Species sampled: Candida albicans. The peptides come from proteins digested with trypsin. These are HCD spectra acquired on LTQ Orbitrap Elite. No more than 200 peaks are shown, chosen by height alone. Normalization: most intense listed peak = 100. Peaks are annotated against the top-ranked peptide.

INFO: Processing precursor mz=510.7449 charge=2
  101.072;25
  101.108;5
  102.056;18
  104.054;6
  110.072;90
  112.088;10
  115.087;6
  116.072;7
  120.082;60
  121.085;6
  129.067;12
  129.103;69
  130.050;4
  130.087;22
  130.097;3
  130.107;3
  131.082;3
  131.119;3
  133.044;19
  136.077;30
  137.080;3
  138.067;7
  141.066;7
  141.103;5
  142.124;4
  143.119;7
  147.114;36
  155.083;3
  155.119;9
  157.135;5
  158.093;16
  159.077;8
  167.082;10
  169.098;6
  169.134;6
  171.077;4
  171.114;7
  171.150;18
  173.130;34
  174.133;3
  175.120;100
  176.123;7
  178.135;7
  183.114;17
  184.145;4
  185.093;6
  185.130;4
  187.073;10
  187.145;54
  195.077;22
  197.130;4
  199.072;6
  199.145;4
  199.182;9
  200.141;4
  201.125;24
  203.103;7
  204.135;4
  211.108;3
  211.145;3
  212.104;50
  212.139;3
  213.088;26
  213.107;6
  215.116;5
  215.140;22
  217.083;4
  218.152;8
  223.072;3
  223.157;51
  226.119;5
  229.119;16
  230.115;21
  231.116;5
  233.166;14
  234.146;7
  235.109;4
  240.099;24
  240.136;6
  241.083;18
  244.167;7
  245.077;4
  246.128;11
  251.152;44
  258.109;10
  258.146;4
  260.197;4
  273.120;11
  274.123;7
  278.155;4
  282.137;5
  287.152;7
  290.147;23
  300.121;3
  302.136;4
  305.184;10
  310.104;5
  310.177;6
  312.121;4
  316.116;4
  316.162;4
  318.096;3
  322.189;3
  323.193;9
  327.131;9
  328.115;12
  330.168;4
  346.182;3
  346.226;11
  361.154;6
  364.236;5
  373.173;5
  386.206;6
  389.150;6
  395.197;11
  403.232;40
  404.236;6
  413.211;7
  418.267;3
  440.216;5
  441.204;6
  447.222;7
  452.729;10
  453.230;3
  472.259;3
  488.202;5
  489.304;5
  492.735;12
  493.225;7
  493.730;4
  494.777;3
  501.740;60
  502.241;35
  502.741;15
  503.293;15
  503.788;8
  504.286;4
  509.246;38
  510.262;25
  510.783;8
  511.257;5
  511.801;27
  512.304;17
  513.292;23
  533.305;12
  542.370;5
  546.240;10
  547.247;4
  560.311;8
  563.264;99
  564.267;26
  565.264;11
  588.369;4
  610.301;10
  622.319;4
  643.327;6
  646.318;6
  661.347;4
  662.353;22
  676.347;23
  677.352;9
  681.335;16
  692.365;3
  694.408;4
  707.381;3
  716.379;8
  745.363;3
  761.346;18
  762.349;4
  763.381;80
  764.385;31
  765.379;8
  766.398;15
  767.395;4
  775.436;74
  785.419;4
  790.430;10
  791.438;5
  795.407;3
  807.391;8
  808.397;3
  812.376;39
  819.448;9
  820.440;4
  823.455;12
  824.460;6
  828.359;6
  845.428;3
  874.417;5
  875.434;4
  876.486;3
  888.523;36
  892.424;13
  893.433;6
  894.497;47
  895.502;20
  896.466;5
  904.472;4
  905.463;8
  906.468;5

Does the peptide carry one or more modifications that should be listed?
Yes. On the peptide: carbamidomethylation on C5.

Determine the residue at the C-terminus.
R (arginine).

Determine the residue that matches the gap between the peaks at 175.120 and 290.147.
Delta = 115.027; match: aspartate (D) (residue mass 115.027).

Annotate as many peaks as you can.
175.120,y1
563.264,y4
763.381,y6
501.740,precursor-H2O++
403.232,y3
502.241,precursor-H2O++ 13C
764.385,y6 13C
564.267,y4 13C
101.072,a1
240.099,b2-H2O
290.147,y2
676.347,y5
230.115,a2
133.044,imm. C(cam)
102.056,imm. E
241.083,b2-NH3
158.093,y1-NH3
502.741,precursor-H2O++ 13C2
892.424,y7
328.115,b3-NH3
273.120,y2-NH3
258.109,b2
112.088,imm. R-NH3
546.240,y4-NH3
677.352,y5 13C
327.131,b3-H2O
176.123,y1 13C
361.154,internal-SLC(cam)
389.150,internal-C(cam)LD
893.433,y7 13C
404.236,y3 13C
386.206,y3-NH3
828.359,b7-H2O
441.204,b4-NH3
282.137,y4++
440.216,b4-H2O
231.116,a2 13C
874.417,y7-H2O
547.247,y4-NH3 13C
330.168,y5-NH3++

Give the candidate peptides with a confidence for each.
QESLC(cam)LDR
Assignment confidence: very strong, 99%
Other contenders: -
Probably co-isolated: LDSDVAIASK (2+), giving y1 147.114, b2 229.119, y2 234.146, y3 305.184, y4 418.267, y5 489.304, y8 790.430, y9 905.463